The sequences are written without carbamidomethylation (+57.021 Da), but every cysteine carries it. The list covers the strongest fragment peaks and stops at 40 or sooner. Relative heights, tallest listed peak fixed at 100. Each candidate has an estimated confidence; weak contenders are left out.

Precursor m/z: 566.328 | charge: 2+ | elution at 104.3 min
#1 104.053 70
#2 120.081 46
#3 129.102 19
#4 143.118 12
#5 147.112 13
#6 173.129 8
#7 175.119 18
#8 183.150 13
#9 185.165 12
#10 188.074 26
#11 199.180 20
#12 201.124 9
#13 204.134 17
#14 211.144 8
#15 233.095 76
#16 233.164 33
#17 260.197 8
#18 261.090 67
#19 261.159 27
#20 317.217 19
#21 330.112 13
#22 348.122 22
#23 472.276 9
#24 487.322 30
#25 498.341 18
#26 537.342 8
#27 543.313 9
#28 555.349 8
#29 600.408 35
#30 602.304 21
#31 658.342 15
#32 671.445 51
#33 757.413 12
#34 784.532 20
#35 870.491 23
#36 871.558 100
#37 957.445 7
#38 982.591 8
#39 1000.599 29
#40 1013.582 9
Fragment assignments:
- 104.053: immonium M
- 129.102: y(1)-H2O
- 147.112: y(1)
- 173.129: int. SL-CO
- 201.124: int. SL
- 204.134: y(2)
- 233.095: a(2)
- 261.090: b(2)
- 317.217: y(3)
- 330.112: b(3)-H2O
- 348.122: b(3)
- 487.322: y(5)
- 600.408: y(6)
- 671.445: y(7)
- 784.532: y(8)
- 871.558: y(9)
- 982.591: y(10)-H2O
- 1000.599: y(10)
Peptide: MESLALGLLGK
Est. probability: 0.99
Mods: none; Molecular formula: C50H90N12O15S; Calculated monoisotopic mass: 1130.6369 Da; Intensity explained: 63%; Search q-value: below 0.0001; Precursor neutral mass: 1130.641 Da; Order taken from the database: G7-L8

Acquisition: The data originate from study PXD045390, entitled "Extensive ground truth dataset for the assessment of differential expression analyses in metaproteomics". A ground-truth metaproteomics dataset built to benchmark statistical methods for differential protein abundance. Six microbes were grown in biological quadruplicate under one or two conditions (temperature, light, medium, or closely related strains) and their peptides were mixed at defined ratios into three background matrices (mouse feces, sterile corn root, gnotobiotic mouse feces), giving 13 mixes of different complexity in quadruplicate; pure cultures were also measured. Digested with trypsin. Tandem mass spectra were obtained on Orbitrap Exploris 480 by means of HCD fragmentation.